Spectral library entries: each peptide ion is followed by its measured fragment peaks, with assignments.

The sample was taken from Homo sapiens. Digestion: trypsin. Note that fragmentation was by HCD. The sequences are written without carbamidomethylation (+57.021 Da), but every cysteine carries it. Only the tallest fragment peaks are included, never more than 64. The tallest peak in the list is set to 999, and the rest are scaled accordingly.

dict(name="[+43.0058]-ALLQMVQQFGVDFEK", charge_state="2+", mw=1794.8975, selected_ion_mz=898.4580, data=[(129.103, 192, "y1-H2O"), (130.086, 101, "y1-NH3"), (136.076, 99), (147.113, 213, "y1"), (157.133, 79), (159.092, 76), (169.098, 44), (175.120, 277), (183.149, 40), (199.181, 45, "int. LL-CO"), (200.140, 149, "a2"), (201.124, 47), (226.118, 33), (227.176, 88, "int. LL"), (228.135, 999, "b2"), (242.150, 224, "int. LQ"), (258.145, 112, "y2-H2O"), (260.107, 39, "int. QM"), (274.103, 35), (276.158, 47, "y2"), (286.149, 157), (302.961, 40), (313.223, 90, "a3"), (341.219, 636, "b3"), (343.161, 39), (355.233, 130, "int. LLQ"), (357.177, 121), (359.176, 86, "int. QMV"), (371.241, 40), (372.159, 36), (391.161, 90), (423.228, 176, "y3"), (433.218, 42), (451.231, 187), (469.278, 307, "b4"), (520.245, 45, "y4-H2O"), (530.130, 37), (538.252, 295, "y4"), (564.316, 129), (587.315, 124), (600.319, 253, "b5"), (637.324, 80, "y5"), (692.109, 33), (694.342, 306, "y6"), (699.385, 40, "b6"), (716.361, 40), (819.384, 41), (841.411, 284, "y7"), (847.258, 70), (902.460, 37), (951.453, 44, "y8-H2O"), (952.440, 154, "y8-NH3"), (969.475, 96, "y8"), (1079.524, 33, "y9-H2O"), (1080.509, 281, "y9-NH3"), (1097.533, 159, "y9"), (1106.553, 126), (1108.528, 35), (1122.518, 44), (1196.596, 302, "y10"), (1198.623, 47), (1327.646, 221, "y11"), (1438.686, 123, "y12-NH3"), (1455.703, 94, "y12")])
Certainty: 99%

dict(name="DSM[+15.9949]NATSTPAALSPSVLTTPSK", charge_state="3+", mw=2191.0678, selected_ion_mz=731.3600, data=[(110.071, 143), (128.107, 140), (129.102, 51, "y1-H2O"), (136.075, 68), (147.113, 73, "y1"), (157.097, 135, "y3-H2O 2+"), (157.133, 41), (159.076, 58), (167.082, 41, "int. SP-H2O"), (169.097, 85, "int. PA"), (173.128, 295, "int. LS-CO"), (175.119, 132), (185.092, 130, "int. SP"), (187.108, 43, "int. SV"), (201.123, 304, "int. LS"), (234.145, 55, "y2"), (240.134, 203, "int. PAA"), (246.180, 50), (251.150, 174), (258.145, 64, "y5-H2O 2+"), (268.107, 64), (272.160, 40, "int. ALS"), (284.160, 52, "int. PSV"), (285.135, 528), (331.196, 353, "y3"), (365.188, 42), (371.230, 53), (398.220, 165), (421.187, 47), (428.214, 53), (432.246, 166, "y4"), (440.251, 52, "int. PAALS"), (448.213, 48), (476.216, 68), (496.327, 56), (507.260, 46), (518.158, 46, "b5-NH3"), (533.298, 122, "y5"), (535.181, 229, "b5"), (605.256, 52), (619.209, 42, "b6-NH3"), (622.282, 153), (646.379, 235, "y6"), (693.317, 70), (705.258, 47, "b7-H2O"), (729.367, 58), (789.278, 54), (824.305, 136, "b8"), (825.330, 57), (832.473, 67, "y8"), (929.531, 999, "y9"), (988.502, 49), (996.951, 46), (1016.562, 466, "y10"), (1063.438, 79, "b11"), (1064.427, 47), (1065.420, 133), (1129.645, 79, "y11"), (1177.511, 71), (1178.504, 138), (1358.034, 48), (1537.607, 47), (1965.845, 47), (2045.159, 49)])
Certainty: 99%

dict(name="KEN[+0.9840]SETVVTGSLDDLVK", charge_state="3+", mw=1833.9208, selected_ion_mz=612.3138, data=[(101.071, 172), (102.055, 306, "imm. E"), (110.072, 209), (115.087, 181), (120.081, 643), (129.066, 212), (129.102, 999, "y1-H2O"), (130.086, 382, "y1-NH3"), (136.076, 326), (147.077, 160), (147.113, 483, "y1"), (159.113, 320), (173.129, 226), (175.072, 138), (175.119, 498), (177.102, 188), (183.113, 261), (183.149, 252), (185.165, 256), (199.071, 114), (199.180, 137), (201.124, 587), (211.145, 139), (226.082, 137), (229.118, 230), (239.095, 115), (240.134, 186, "b2-H2O"), (244.093, 133), (244.166, 169), (246.181, 130, "y2"), (258.145, 132, "b2"), (287.008, 122), (344.145, 222, "int. LDD"), (355.069, 220), (356.069, 279), (357.069, 489), (357.214, 116, "int. VVTG"), (371.175, 118), (373.173, 118, "b3"), (409.222, 266), (500.354, 200), (524.248, 158), (527.320, 224), (589.246, 170, "b5"), (589.320, 166, "y5"), (629.398, 174), (630.400, 198), (652.303, 278), (672.283, 343, "b6-H2O"), (690.294, 328, "b6"), (743.482, 165), (765.398, 333), (766.387, 140), (771.353, 159, "b7-H2O"), (789.350, 445), (790.366, 144), (812.380, 161), (826.420, 174), (845.363, 186), (846.467, 370, "y8"), (881.427, 148), (940.523, 148), (941.554, 269), (947.505, 349, "y9")])
Certainty: 99%

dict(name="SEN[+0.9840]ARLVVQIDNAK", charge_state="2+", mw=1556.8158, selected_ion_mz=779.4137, data=[(102.056, 81, "imm. E"), (110.072, 132), (120.081, 151), (129.103, 380, "y1-H2O"), (130.087, 271, "y1-NH3"), (136.076, 192), (147.113, 419, "y1"), (171.113, 57), (173.129, 66), (187.072, 78, "int. N[+0.9840]A"), (187.109, 35), (187.145, 31), (201.124, 68, "y2-NH3"), (215.140, 89), (217.083, 63, "b2"), (218.151, 150, "y2"), (229.119, 32, "int. ID"), (243.135, 76), (258.145, 55), (260.197, 58), (270.110, 62), (288.120, 130), (294.183, 176), (315.169, 85, "y3-NH3"), (332.194, 237, "y3"), (383.195, 31), (404.200, 34), (447.223, 86, "y4"), (560.306, 74, "y5"), (613.867, 999, "y11 2+"), (633.332, 139), (633.826, 95), (671.381, 305, "y12 2+"), (677.885, 35), (686.887, 110), (687.385, 144), (688.366, 61, "y6"), (706.360, 77, "b13 2+"), (706.868, 84, "b13 2+ iso1"), (710.370, 169), (712.999, 47), (731.892, 126), (761.898, 59), (763.897, 305), (764.397, 316), (769.890, 34), (770.410, 96, "prec-H2O 2+"), (770.909, 251, "prec-NH3 2+"), (787.432, 36, "y7"), (815.450, 60), (870.484, 112), (895.542, 65), (944.494, 34), (998.536, 137, "b9"), (1018.425, 81), (1057.579, 122), (1128.590, 110), (1154.512, 59), (1158.630, 128), (1226.646, 137, "b11"), (1265.635, 83), (1340.669, 68), (1411.725, 60, "b13"), (1412.708, 60)])
Certainty: 90%

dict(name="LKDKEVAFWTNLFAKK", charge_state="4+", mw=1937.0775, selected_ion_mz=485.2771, data=[(110.072, 36), (119.082, 39), (120.081, 777, "imm. F"), (129.093, 36), (129.102, 999, "y1-H2O"), (130.065, 496), (130.086, 129, "y1-NH3"), (136.076, 190), (143.118, 33), (147.113, 204, "y1"), (157.133, 38), (159.092, 384, "imm. W"), (171.149, 28), (175.087, 74), (175.119, 145), (183.113, 32), (185.129, 30), (185.165, 642), (187.087, 29), (187.108, 26), (191.118, 101), (197.129, 37), (199.181, 25), (200.139, 152), (201.123, 107), (213.159, 159), (215.139, 25), (229.118, 25), (233.165, 44), (242.149, 27), (244.129, 33), (247.162, 25, "y4 2+"), (275.208, 78, "y2"), (300.156, 31, "int. EVA"), (306.161, 35), (313.188, 65), (328.187, 33), (331.234, 34), (343.215, 82), (346.246, 148, "y3"), (357.213, 29, "b3"), (395.201, 149), (428.209, 32), (435.216, 178), (452.270, 25), (493.314, 183, "y4"), (495.073, 76), (499.255, 135), (508.290, 143), (606.400, 66, "y5"), (643.414, 96), (703.418, 28, "y6-NH3"), (704.391, 37), (720.439, 44, "y6"), (741.415, 25), (758.440, 545), (784.450, 28, "b7"), (804.460, 44, "y7-NH3"), (821.487, 45, "y7"), (847.409, 141), (871.523, 125), (931.507, 72), (947.092, 80), (949.084, 78)])
Certainty: 99%